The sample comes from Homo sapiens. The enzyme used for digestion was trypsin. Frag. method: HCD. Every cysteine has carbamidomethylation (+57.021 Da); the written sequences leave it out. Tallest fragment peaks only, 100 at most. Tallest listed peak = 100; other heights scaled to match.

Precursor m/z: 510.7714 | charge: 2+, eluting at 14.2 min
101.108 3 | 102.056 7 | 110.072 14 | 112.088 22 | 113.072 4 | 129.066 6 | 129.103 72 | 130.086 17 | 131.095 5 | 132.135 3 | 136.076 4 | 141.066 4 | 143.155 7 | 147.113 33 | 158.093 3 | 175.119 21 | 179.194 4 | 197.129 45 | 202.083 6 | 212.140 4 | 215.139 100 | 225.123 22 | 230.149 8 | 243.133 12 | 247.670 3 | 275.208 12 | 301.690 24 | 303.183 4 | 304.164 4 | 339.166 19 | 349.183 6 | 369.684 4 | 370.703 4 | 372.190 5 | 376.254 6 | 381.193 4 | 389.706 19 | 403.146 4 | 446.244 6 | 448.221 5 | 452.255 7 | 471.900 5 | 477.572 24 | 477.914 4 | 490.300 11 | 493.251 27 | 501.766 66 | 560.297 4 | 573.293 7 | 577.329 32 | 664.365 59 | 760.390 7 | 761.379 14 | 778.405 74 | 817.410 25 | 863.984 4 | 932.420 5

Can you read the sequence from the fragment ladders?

The precursor ion (m/z 510.7714, charge 2+) has a neutral mass of 1019.528 Da.

For the y series, read from the C-terminus and start from water plus a proton (19.018):
y1 147.113: +128.095 = K
y2 275.208: +128.095 = K
y3 376.254: +101.046 = T
y4 490.300: +114.046 = N
y5 577.329: +87.029 = S
y6 664.365: +87.036 = S
y7 778.405: +114.040 = N
Difference between MH+ and the last y ion: 242.13 = a gap that could be E + L/I, or K + N

These singly charged ions give only part of the sequence: {242.13}NSSNTKK.

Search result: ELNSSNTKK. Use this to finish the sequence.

242.13: EL, 242.127 by calculation
Its calculated mass is 1019.525 Da, and the precursor gives 1019.528.

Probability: 99%
Annotation: 101.108: immonium K, 102.056: a1, 129.103: y1-H2O, 130.086: y1-NH3, 147.113: y1, 202.083: NS internal, 212.140: TK-H2O internal, 215.139: a2, 225.123: b2-H2O, 230.149: TK internal, 243.133: b2, 275.208: y2, 339.166: b3-H2O, 376.254: y3, 381.193: y7-NH3(2+), 389.706: y7(2+), 446.244: y8(2+), 490.300: y4, 501.766: precursor-H2O(2+), 560.297: y5-NH3, 577.329: y5, 664.365: y6, 760.390: y7-H2O, 761.379: y7-NH3, 778.405: y7